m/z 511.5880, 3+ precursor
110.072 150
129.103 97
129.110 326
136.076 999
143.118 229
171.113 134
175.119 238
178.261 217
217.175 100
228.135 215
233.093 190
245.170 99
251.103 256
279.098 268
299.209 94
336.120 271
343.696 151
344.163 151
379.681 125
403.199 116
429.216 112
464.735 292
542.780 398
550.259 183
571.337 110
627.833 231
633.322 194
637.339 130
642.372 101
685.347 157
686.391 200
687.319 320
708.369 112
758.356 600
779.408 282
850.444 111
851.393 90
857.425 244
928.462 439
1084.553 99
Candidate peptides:
1. YDGLGVAVAHNSSSR (confident, 99%)
Theoretical neutral mass: 1531.7379 Da; Precursor mass error: +2.8 ppm; Backbone bonds with an ion: 10 of 14; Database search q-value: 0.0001; Taxon: Rhizobium etli; Order not fixed by the main ion series: G5-V6, N11-S14
Peak identities: 110.072 -> immonium H, 136.076 -> immonium Y, 143.118 -> int. GL-CO, 171.113 -> int. GL, 175.119 -> y1+, 228.135 -> int. GLG, 251.103 -> a2+, 279.098 -> b2+, 336.120 -> b3+, 344.163 -> y6++, 379.681 -> y7++, 429.216 -> y8++, 464.735 -> y9++, 542.780 -> y11++, 550.259 -> y5+, 627.833 -> y13++, 685.347 -> y14++, 687.319 -> y6+, 758.356 -> y7+, 857.425 -> y8+, 928.462 -> y9+, 1084.553 -> y11+

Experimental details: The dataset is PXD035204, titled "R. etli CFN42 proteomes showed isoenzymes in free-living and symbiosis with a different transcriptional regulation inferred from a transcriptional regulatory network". The sample was taken from Rhizobium etli CFN 42. Recorded for this sample: strain: CFN42; material: free-living cells; setting: free-living culture; time: 6 h growth; medium: minimal medium with ammonium chloride and succinate. The digestion used trypsin. The mass spectrometer used was LTQ, with HCD as the fragmentation method.